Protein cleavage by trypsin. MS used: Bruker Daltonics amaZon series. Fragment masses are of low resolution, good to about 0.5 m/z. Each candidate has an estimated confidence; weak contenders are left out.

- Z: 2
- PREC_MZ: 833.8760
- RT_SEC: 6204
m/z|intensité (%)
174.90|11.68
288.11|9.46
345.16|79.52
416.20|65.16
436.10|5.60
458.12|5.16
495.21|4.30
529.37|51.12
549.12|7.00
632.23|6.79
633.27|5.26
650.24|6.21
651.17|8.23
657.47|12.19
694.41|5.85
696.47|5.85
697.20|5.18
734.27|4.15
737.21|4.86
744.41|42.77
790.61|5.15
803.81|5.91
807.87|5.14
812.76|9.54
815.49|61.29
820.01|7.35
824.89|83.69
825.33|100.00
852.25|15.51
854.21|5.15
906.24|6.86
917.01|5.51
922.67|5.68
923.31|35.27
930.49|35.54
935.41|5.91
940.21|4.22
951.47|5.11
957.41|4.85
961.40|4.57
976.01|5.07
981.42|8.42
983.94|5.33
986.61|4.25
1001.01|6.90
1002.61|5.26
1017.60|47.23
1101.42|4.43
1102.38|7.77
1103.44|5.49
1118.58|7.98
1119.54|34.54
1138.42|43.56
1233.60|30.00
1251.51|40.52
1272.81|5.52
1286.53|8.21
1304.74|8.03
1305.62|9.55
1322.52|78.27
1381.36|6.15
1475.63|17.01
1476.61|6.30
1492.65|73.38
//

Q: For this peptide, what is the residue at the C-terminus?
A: That is arginine (R).

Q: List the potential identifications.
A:
1. C[+57.0215]DC[+57.0215]LTSDASQLAGIR [0.99]

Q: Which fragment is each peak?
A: 288.11 is y2, 345.16 is y3, 416.20 is y4, 529.37 is y5, 657.47 is y6, 744.41 is y7, 815.49 is y8, 930.49 is y9, 1017.60 is y10, 1118.58 is y11, 696.47 is y13++, 436.10 is b3, 549.12 is b4, 650.24 is b5, 737.21 is b6, 852.25 is b7, 923.31 is b8, 1138.42 is b10, 1251.51 is b11, 1322.52 is b12, 1492.65 is b14, 632.23 is b5-H2O, 906.24 is b8-NH3, 1305.62 is b12-NH3, 1475.63 is b14-NH3, 825.33 is precursor-H2O++, 1476.61 is b14-NH3 M+1

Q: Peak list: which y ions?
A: y2, y3, y4, y5, y6, y7, y8, y9, y10, y11 and y13.